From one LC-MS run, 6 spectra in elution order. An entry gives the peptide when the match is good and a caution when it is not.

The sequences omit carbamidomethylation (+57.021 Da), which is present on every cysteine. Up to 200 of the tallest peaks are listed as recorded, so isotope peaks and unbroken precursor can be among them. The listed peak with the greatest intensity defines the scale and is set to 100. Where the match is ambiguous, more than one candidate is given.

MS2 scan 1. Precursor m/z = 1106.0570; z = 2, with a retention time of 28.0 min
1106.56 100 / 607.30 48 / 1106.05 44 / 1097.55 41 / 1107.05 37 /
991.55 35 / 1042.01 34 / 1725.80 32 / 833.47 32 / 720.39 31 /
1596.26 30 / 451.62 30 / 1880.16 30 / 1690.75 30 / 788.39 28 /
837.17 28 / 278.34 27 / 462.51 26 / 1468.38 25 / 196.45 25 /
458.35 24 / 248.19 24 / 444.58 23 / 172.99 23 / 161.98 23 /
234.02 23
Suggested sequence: ILNTFNHENHGTLITSNSAK
ID confidence: uncertain
Competing matches: n/a
Fragment annotation:
y6 607.30
y7 +I 720.39
y8 +L 833.47
y10 +GT 991.55
parent-NH3++ 1097.55
parent++ 1106.05
parent++ 13C 1106.56
parent++ 13C2 1107.05

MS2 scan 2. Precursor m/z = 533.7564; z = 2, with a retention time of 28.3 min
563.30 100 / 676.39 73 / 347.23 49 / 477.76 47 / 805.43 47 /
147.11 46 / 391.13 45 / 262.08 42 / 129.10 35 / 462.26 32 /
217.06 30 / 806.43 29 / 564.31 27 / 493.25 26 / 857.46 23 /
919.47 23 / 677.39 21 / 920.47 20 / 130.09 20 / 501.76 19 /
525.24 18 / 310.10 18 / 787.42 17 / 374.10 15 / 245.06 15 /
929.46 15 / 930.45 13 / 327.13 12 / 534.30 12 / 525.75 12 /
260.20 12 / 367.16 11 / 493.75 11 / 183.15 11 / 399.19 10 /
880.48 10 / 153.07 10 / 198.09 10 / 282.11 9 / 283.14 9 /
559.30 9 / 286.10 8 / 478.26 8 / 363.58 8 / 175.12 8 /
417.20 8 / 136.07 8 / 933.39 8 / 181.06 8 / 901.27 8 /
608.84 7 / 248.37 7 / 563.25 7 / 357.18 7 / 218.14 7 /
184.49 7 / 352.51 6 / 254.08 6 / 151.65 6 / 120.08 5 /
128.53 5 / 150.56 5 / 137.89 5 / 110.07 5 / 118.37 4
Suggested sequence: M[+15.9949]NEITDSLK
ID confidence: secure
Competing matches: n/a
Elemental formula: C43H75N11O18S; Calculated monoisotopic mass: 1065.5012 Da; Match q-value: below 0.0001
Fragment annotation:
y1 +K 147.11
y2 +L 260.20
y3 +S 347.23
y4 +D 462.26
y5 +T 563.30
y6 +I 676.39
y7 +E 805.43
y8 +N 919.47
b2 +M[+15.9949]N 262.08
b3 +E 391.13
y1-H2O 129.10
y1-NH3 130.09
y7-H2O 787.42
b2-CH4SO 198.09
b2-NH3 245.06
b3-CH4SO 327.13
b3-NH3 374.10
parent-CH4SO++ 501.76
parent-NH3++ 525.24
int(NEI) 357.18
int(ITDS) 417.20
parent-NH3++ 13C 525.75
y5 13C 564.31
y6 13C 677.39
y7 13C 806.43
y8 13C 920.47

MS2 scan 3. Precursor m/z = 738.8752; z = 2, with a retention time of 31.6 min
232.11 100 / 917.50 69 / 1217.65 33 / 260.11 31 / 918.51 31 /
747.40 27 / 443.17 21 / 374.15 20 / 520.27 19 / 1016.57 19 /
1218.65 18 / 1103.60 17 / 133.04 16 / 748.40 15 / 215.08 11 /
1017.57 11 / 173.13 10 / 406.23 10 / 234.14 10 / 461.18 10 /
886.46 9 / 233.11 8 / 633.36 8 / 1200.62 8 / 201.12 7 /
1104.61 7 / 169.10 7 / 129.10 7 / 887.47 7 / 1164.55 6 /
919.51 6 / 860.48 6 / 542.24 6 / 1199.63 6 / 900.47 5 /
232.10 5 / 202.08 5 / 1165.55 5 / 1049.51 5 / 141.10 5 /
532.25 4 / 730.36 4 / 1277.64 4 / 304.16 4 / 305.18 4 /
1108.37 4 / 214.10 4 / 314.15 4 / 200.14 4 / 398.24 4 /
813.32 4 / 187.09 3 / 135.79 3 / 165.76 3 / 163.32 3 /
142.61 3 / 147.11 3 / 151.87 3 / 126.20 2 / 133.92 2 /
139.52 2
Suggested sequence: CVNSVGININTASK
ID confidence: secure
Competing matches: n/a
Elemental formula: C60H105N19O22S; Calculated monoisotopic mass: 1475.7402 Da; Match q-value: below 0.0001
Fragment annotation:
y1 +K 147.11
y2 +S 234.14
y3 +A 305.18
y4 +T 406.23
y5 +N 520.27
y6 +I 633.36
y7 +N 747.40
y8 +I 860.48
y9 +G 917.50
y10 +V 1016.57
y11 +S 1103.60
y12 +N 1217.65
b2 +CV 260.11
b3 +N 374.15
b4 +S 461.18
b7 +VGI 730.36
y1-H2O 129.10
y9-NH3 900.47
y12-H2O 1199.63
y12-NH3 1200.62
b4-H2O 443.17
b5-H2O 542.24
a1 133.04
a2 232.11
int(NS) 202.08
int(GINI) 398.24
a2 13C 233.11
y7 13C 748.40
y9 13C 918.51
y9 13C2 919.51
y10 13C 1017.57
y11 13C 1104.61
y12 13C 1218.65

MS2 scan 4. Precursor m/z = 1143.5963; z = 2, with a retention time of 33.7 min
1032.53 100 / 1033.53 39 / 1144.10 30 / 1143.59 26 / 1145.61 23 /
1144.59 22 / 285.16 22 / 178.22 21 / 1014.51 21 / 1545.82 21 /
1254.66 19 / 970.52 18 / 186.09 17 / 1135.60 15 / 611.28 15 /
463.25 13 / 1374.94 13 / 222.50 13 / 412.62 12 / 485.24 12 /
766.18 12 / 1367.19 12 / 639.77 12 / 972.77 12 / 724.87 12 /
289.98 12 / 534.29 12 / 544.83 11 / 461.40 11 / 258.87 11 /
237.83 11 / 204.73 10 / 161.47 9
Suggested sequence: NAVEQSIEAAKIPTGTAAAQTSK
ID confidence: probable
Competing matches: n/a
Elemental formula: C96H164N28O36; Calculated monoisotopic mass: 2285.1863 Da; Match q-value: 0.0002
Fragment annotation:
y4 463.25
y5 +A 534.29
y11 1032.53
y12 +I 1145.61
b2 +NA 186.09
b3 +V 285.16
b12 1254.66
y11-H2O 1014.51
b6-H2O 611.28
parent++ 1143.59
y11 13C 1033.53
parent++ 13C 1144.10
parent++ 13C2 1144.59

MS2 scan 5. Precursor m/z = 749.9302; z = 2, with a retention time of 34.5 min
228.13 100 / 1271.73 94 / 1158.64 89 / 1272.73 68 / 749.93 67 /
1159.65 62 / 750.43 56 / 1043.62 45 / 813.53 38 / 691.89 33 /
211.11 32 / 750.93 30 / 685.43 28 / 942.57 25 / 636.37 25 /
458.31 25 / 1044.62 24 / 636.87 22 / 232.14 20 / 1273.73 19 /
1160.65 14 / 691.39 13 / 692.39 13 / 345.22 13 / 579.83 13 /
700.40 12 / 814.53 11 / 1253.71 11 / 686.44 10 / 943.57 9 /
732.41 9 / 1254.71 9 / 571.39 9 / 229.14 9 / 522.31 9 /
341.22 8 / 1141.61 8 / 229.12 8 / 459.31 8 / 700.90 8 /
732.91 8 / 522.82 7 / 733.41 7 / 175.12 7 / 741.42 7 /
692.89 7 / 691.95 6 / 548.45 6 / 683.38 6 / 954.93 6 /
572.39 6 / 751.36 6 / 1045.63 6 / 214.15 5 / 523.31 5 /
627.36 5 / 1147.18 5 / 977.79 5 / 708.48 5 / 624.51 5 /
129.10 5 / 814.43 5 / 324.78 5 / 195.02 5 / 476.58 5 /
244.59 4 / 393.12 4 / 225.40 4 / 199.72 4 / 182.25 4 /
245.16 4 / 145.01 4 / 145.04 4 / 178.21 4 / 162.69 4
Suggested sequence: VQIDTEKNILLGR
ID confidence: secure
Competing matches: n/a
Elemental formula: C65H115N19O21; Calculated monoisotopic mass: 1497.8515 Da; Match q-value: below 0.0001
Fragment annotation:
y1 +R 175.12
y2 +G 232.14
y3 +L 345.22
y4 +L 458.31
y5 +I 571.39
y6 +N 685.43
y7 +K 813.53
y8 +E 942.57
y9 +T 1043.62
y9++ 522.31
y10 +D 1158.64
y10++ 579.83
y11 +I 1271.73
y11++ 636.37
y12++ +Q 700.40
b2 +VQ 228.13
b3 +I 341.22
b7 814.43
y10-NH3 1141.61
y11-H2O 1253.71
y11-H2O++ 627.36
y12-H2O++ 691.39
y12-NH3++ 691.89
b2-NH3 211.11
parent-NH3++ 741.42
parent++ 749.93
int(ID) 229.12
b2 13C 229.14
y4 13C 459.31
y9++ 13C 522.82
y9++ 13C2 523.31
y5 13C 572.39
y11++ 13C 636.87
y6 13C 686.44
y12-NH3++ 13C 692.39
y12-NH3++ 13C2 692.89
y12++ 13C 700.90
parent++ 13C 750.43
parent++ 13C2 750.93
y7 13C 814.53
y8 13C 943.57
y9 13C 1044.62
y9 13C2 1045.63
y10 13C 1159.65
y10 13C2 1160.65
y11-H2O 13C 1254.71
y11 13C 1272.73
y11 13C2 1273.73

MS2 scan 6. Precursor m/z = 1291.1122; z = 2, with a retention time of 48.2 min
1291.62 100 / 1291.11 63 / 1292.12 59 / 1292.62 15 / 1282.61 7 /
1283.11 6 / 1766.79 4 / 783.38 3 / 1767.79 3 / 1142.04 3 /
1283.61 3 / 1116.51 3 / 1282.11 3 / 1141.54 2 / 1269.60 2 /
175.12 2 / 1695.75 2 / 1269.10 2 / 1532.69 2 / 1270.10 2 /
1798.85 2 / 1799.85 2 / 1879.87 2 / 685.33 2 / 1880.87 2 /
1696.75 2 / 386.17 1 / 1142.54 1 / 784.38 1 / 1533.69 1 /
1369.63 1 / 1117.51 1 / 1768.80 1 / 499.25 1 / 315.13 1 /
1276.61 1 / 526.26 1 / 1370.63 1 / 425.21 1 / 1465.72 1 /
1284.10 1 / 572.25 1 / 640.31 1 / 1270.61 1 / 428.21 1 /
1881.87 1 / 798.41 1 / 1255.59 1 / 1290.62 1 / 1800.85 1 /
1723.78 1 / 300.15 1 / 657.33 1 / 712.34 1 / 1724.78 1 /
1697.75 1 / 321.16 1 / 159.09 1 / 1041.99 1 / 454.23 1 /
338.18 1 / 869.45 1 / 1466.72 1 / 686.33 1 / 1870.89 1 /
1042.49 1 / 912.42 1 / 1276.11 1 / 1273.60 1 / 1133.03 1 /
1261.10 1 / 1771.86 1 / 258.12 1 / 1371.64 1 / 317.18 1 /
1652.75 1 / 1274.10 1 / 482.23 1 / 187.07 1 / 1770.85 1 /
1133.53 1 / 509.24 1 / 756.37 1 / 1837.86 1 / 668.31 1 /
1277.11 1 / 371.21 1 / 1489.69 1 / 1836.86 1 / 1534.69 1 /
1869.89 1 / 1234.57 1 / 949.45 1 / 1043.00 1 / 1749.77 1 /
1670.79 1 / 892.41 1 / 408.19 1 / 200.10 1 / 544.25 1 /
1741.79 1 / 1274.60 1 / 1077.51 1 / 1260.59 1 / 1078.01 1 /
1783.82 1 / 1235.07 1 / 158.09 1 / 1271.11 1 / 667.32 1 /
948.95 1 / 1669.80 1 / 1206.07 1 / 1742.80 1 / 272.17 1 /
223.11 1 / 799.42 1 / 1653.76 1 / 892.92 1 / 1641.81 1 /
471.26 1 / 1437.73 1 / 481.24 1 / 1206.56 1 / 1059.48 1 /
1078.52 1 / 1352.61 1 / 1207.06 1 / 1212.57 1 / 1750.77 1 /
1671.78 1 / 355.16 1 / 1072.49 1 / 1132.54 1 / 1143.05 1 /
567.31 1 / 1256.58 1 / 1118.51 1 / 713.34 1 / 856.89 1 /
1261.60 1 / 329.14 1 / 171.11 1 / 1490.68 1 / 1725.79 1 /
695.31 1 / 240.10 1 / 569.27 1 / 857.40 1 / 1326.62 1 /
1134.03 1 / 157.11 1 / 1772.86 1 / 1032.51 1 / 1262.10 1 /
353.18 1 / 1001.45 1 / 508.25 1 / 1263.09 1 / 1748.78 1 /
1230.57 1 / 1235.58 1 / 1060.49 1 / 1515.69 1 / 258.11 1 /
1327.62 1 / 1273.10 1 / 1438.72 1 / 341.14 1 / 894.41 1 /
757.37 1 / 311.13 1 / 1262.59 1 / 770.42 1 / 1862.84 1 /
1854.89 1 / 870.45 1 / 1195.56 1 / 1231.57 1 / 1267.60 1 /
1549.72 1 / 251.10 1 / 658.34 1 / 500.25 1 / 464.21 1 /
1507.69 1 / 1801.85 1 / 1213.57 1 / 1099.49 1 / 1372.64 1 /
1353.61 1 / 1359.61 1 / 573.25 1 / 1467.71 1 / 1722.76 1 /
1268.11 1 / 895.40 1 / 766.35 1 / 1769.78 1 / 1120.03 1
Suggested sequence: IGEQAWIAYYNRGFEAWTSYR
ID confidence: secure
Competing matches: n/a
Elemental formula: C121H165N31O33; Calculated monoisotopic mass: 2580.2186 Da; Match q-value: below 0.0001
Fragment annotation:
y1 +R 175.12
y2 +Y 338.18
y3 +S 425.21
y4 +T 526.26
y5 +W 712.34
y6 +A 783.38
y7 +E 912.42
y8 +F 1059.48
y9 +G 1116.51
y12 +YNR 1549.72
y13++ +Y 856.89
y14 +A 1783.82
y14++ 892.41
y15++ +I 948.95
y16++ +W 1041.99
y17++ +A 1077.51
y18++ +Q 1141.54
y19++ +E 1206.07
y20++ +G 1234.57
b2 +IG 171.11
b3 +E 300.15
b4 +Q 428.21
b5 +A 499.25
b6 +W 685.33
b7 +I 798.41
b8 +A 869.45
b9 +Y 1032.51
b12 +YNR 1465.72
b14 +GF 1669.80
b15 +E 1798.85
b16 +A 1869.89
y1-H2O 157.11
y1-NH3 158.09
y2-NH3 321.16
y3-NH3 408.19
y4-H2O 508.25
y4-NH3 509.24
y5-NH3 695.31
y6-NH3 766.35
y7-H2O 894.41
y7-NH3 895.40
y9-NH3 1099.49
y10-NH3 1255.59
y11-NH3 1369.63
y12-NH3 1532.69
y13-NH3 1695.75
y14-NH3 1766.79
y15-NH3 1879.87
y18-H2O++ 1132.54
y18-NH3++ 1133.03
b5-H2O 481.24
b6-H2O 667.32
b6-NH3 668.31
a5 471.26
a6 657.33
a7 770.42
a12 1437.73
a14 1641.81
a15 1770.85
parent-H2O++ 1282.11
parent-NH3++ 1282.61
parent++ 1291.11
int(GE) 187.07
int(QA) 200.10
int(SY-CO) 223.11
int(EQ-H2O) 240.10
int(SY) 251.10
int(EQ) 258.11
int(AW) 258.12
int(EQA-H2O) 311.13
int(GEQ) 315.13
int(EQA) 329.14
int(AWI) 371.21
int(GEQA) 386.17
imm W 159.09
b5 13C 500.25
a6 13C 658.34
b6 13C 686.33
y5 13C 713.34
y6 13C 784.38
b7 13C 799.42
y13++ 13C 857.40
b8 13C 870.45
y14++ 13C 892.92
y15++ 13C 949.45
y16++ 13C 1042.49
y16++ 13C2 1043.00
y8 13C 1060.49
y17++ 13C 1078.01
y17++ 13C2 1078.52
y9 13C 1117.51
y9 13C2 1118.51
y18-NH3++ 13C 1133.53
y18-NH3++ 13C2 1134.03
y18++ 13C 1142.04
y18++ 13C2 1142.54
y18++ 13C3 1143.05
y19++ 13C 1206.56
y19++ 13C2 1207.06
y20++ 13C 1235.07
y20++ 13C2 1235.58
y10-NH3 13C 1256.58
parent-NH3++ 13C 1283.11
parent-NH3++ 13C2 1283.61
parent-NH3++ 13C3 1284.10
parent++ 13C 1291.62
parent++ 13C2 1292.12
parent++ 13C3 1292.62
y11-NH3 13C 1370.63
y11-NH3 13C2 1371.64
y11-NH3 13C3 1372.64
a12 13C 1438.72
b12 13C 1466.72
y12-NH3 13C 1533.69
y12-NH3 13C2 1534.69
b14 13C 1670.79
b14 13C2 1671.78
y13-NH3 13C 1696.75
y13-NH3 13C2 1697.75
y14-NH3 13C 1767.79
y14-NH3 13C2 1768.80
y14-NH3 13C3 1769.78
a15 13C 1771.86
a15 13C2 1772.86
b15 13C 1799.85
b15 13C2 1800.85
b15 13C3 1801.85
b16 13C 1870.89
y15-NH3 13C 1880.87
y15-NH3 13C2 1881.87

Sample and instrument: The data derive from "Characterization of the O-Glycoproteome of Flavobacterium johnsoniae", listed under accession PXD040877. Organism of origin: Flavobacterium johnsoniae UW101. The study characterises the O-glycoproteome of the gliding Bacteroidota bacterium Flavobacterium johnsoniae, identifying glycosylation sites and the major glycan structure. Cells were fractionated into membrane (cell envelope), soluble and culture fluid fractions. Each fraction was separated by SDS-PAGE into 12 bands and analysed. Recorded for this sample: strain: UW101; extract: SDS-PAGE gel bands, trypsin digest. Digestion: trypsin. Measured on Orbitrap Fusion Lumos.